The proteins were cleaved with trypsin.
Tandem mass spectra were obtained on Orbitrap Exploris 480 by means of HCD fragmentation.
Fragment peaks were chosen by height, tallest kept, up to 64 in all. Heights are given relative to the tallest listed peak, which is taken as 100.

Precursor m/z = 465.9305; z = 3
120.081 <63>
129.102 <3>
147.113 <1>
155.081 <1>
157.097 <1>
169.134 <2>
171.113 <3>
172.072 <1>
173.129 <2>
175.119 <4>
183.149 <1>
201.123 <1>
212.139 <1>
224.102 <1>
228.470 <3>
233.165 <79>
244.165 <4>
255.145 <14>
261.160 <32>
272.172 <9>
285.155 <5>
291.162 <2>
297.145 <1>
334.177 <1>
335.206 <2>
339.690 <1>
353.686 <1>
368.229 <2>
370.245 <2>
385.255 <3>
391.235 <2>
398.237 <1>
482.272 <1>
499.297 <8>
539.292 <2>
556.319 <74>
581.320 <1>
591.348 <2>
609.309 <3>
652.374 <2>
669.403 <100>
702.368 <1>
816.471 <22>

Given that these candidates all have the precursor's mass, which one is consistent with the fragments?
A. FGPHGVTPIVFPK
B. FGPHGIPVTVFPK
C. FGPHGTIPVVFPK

B, which is FGPHGIPVTVFPK. Matched fragment ions of the b and y series: 3 for A, 6 for B and 3 for C.

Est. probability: 99%
Peak assignments: F immonium = 120.081; y1-H2O = 129.102; y1 = 147.113; y2 = 244.165; b7++ = 353.686; y3 = 391.235; a6 = 581.320; y5 = 591.348; b6 = 609.309